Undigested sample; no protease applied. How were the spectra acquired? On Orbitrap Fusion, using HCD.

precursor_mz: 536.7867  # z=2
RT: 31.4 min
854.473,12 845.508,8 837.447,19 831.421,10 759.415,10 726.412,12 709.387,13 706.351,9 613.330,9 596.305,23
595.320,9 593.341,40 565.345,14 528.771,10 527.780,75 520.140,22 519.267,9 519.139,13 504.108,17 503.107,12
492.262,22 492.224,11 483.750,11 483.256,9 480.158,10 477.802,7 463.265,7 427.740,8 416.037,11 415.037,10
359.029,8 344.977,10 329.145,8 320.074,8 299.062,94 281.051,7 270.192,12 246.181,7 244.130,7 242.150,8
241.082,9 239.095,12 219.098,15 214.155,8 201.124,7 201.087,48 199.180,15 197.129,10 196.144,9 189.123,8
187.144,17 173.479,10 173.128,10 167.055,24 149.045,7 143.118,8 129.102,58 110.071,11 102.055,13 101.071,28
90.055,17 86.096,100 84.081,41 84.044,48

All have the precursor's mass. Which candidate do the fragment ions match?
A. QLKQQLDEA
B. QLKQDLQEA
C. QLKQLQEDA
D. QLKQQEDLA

B: QLKQDLQEA. Series b and y, matched ions: 7 for A, 9 for B, 4 for C and 4 for D.

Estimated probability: 99%
Identified fragments: 90.055 -> y1; 219.098 -> y2; 831.421 -> y7; 242.150 -> b2; 613.330 -> b5; 726.412 -> b6; 854.473 -> b7; 427.740 -> b7^2; 492.262 -> b8^2; 201.087 -> y2-H2O; 329.145 -> y3-H2O; 595.320 -> b5-H2O; 596.305 -> b5-NH3; 709.387 -> b6-NH3; 837.447 -> b7-NH3; 483.256 -> b8-H2O^2; 483.750 -> b8-NH3^2; 101.071 -> a1; 214.155 -> a2; 527.780 -> p-H2O^2; 84.044 -> E-H2O immonium; 84.081 -> K-NH3 immonium; 86.096 -> L/I immonium; 102.055 -> E immonium